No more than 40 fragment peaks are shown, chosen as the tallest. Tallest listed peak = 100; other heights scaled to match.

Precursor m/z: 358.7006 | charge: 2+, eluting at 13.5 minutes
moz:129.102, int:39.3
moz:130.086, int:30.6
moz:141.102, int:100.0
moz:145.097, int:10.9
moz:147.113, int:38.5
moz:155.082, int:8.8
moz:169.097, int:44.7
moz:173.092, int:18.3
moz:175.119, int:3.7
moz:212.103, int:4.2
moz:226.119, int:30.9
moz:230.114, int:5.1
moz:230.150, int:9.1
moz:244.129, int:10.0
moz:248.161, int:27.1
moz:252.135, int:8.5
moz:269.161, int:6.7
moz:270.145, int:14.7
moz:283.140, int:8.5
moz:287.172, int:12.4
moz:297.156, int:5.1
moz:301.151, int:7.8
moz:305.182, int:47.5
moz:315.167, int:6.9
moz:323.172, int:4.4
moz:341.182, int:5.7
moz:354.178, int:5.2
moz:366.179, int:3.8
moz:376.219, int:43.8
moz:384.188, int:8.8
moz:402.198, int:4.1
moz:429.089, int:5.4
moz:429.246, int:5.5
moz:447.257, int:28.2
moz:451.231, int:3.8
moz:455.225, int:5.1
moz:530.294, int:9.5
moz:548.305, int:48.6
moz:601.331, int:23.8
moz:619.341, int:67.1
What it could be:
1. PATAAGTK, probability 0.99
Formula: C30H53N9O11
Theoretical neutral mass: 715.3865 Da
Error: +0.3 ppm
Share of listed intensity explained: 93%
Cleavages seen: 7 of 7
Protein: Histone H1.3 (H1-3, P16402)
Residues: 162-169
Species: Homo sapiens
Ion assignments: 129.10 y1-H2O | 130.09 y1-NH3 | 141.10 a2 | 145.10 int AT-CO | 147.11 y1 | 155.08 int AT-H2O | 169.10 b2 | 173.09 int AT | 212.10 int AGT-H2O | 226.12 int ATA-H2O | 230.11 int AGT | 230.15 y2-H2O | 244.13 int ATA | 248.16 y2 | 252.14 b3-H2O | 270.15 b3 | 287.17 y3-H2O | 301.15 int TAAG | 305.18 y3 | 315.17 int ATAA | 323.17 b4-H2O | 341.18 b4 | 376.22 y4 | 429.25 y5-H2O | 447.26 y5 | 451.23 b6-H2O | 530.29 y6-H2O | 548.31 y6 | 601.33 y7-H2O | 619.34 y7

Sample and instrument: Origin (species): Homo sapiens. The sample: clinical group: histologically normal; time: adult; material: CD4+ T cells; extract: basic reversed-phase peptide fractionation; method: basic reversed-phase fractionation, LTQ Orbitrap Velos; fraction: 05. Digestion protease: trypsin. Note that fragmentation was by HCD.